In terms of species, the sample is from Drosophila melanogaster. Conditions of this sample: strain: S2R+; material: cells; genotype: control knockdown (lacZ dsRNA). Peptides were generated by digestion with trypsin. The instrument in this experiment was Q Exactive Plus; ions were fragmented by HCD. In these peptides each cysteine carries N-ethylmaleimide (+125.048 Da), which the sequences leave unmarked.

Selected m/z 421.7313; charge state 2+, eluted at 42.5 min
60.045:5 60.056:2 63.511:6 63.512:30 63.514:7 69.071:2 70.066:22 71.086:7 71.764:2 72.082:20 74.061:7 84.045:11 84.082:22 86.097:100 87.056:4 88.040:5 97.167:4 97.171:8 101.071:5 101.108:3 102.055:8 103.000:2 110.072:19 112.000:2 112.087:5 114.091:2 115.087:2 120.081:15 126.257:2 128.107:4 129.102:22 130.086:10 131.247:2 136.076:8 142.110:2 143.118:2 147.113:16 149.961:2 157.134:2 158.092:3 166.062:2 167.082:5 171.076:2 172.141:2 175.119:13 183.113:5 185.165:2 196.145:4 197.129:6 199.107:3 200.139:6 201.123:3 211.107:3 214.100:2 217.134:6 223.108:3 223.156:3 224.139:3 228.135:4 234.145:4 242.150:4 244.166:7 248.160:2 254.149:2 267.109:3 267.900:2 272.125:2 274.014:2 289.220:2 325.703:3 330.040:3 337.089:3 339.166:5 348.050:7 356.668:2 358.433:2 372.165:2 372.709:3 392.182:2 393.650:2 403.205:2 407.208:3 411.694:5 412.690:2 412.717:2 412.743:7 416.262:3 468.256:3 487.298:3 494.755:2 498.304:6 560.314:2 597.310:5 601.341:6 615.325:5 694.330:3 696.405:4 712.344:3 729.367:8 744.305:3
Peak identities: 147.11 y1+, 244.17 y2+, 468.26 y4+, 615.33 y5+, 729.37 y6+, 228.14 b2+, 129.10 y1-H2O+, 130.09 y1-NH3+, 597.31 y5-H2O+, 712.34 y6-NH3+, 211.11 b2-NH3+, 200.14 a2+, 372.17 internal FSH, 60.05 immonium S, 70.07 immonium P, 84.08 immonium K-NH3, 86.10 immonium L/I, 87.06 immonium N, 101.11 immonium K, 110.07 immonium H, 120.08 immonium F
Candidate peptides:
  INFSHPK [0.95]
Chemical formula: C39H59N11O10
Calculated monoisotopic mass: 841.4446 Da
Cleavages seen: 5 of 6
Precursor neutral mass: 841.448 Da
Residues whose order the peaks leave open: S4-H5